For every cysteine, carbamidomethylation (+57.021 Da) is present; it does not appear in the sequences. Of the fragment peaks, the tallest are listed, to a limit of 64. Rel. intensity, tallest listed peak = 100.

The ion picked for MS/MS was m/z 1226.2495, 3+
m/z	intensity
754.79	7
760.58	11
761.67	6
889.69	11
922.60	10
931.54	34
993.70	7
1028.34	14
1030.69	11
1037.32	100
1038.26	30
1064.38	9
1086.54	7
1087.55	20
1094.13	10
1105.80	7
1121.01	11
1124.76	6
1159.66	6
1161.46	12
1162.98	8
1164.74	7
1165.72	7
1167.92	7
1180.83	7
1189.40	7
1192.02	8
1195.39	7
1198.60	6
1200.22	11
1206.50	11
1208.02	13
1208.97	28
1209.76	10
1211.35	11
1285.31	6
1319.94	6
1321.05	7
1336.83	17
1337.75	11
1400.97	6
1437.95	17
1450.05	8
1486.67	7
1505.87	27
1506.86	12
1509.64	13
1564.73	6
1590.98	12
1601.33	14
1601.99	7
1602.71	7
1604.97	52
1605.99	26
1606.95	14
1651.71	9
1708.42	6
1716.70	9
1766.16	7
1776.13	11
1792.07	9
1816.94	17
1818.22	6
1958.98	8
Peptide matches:
1. RLLDYVEDSDLADVPDPYYTGNFEEVCQLIK 90%
Chemical formula: C164H246N38O56S
Error: -0.6 ppm
Matched intensity: 41%
Taxon: Bacillus subtilis
Measured neutral mass: 3675.727 Da
Fragment matches: 1336.83 = y11, 1437.95 = y12, 1037.32 = y17(2+), 1086.54 = y18(2+), 1505.87 = b13, 1604.97 = b14, 1816.94 = b16, 1121.01 = b19(2+), 1766.16 = b30(2+), 1958.98 = y16-NH3, 1028.34 = y17-H2O(2+), 760.58 = y6 or b6, 889.69 = y7 or b7, 1337.75 = y11 isotope, 1506.86 = b13 isotope, 1605.99 = b14 isotope

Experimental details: The sample derives from Bacillus subtilis subsp. subtilis str. 168. Sample conditions: strain: 168 trp+; material: cells (intracellular proteins); extract: Lys-C digest; method: LTQ Orbitrap Elite, CID. Fragmentation mode: CID. Fragments were measured at unit resolution, so match them within 0.5 m/z.